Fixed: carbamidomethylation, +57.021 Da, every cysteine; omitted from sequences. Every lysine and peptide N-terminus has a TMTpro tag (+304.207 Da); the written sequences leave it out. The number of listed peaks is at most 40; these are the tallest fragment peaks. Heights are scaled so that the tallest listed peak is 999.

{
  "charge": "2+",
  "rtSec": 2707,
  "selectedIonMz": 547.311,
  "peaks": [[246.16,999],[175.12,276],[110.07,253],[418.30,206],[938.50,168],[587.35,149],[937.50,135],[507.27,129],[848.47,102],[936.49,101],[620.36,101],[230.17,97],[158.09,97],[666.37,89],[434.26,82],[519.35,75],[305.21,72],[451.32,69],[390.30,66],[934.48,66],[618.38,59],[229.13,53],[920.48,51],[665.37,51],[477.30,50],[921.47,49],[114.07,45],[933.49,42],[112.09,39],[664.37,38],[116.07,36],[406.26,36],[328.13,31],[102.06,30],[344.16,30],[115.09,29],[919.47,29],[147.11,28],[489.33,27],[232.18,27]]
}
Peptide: SDLLDAR [90%]; alternatively SDIIDAR [5%]
The I/L forms fit the peaks equally well.
PTMs: only the fixed ones
Calculated mass: 1092.6100 Da
Matched intensity: 50%
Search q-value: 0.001
Precursor neutral mass: 1092.607 Da
Interpreted peaks (best match): y1 175.12 | y2 246.16 | y5 587.35 | b2 507.27 | b3 620.36 | b5 848.47 | y1-NH3 158.09 | y2-NH3 229.13 | y3-NH3 344.16 | R-NH3 immonium 112.09 | whole tag 305.21

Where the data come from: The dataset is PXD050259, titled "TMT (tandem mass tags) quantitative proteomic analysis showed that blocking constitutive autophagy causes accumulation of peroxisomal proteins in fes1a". The sample derives from Arabidopsis thaliana. Nine-day-old seedlings were lysed in SDT buffer, digested with trypsin by FASP, and 100 µg peptides per sample were TMT-labelled. The pooled peptides were fractionated and analysed by LC-MS/MS on a Q Exactive HF. Experimental condition: material: seedlings; medium: MS solid medium. Proteins were digested with trypsin. MS2 spectra: HCD, acquired on Q Exactive HF.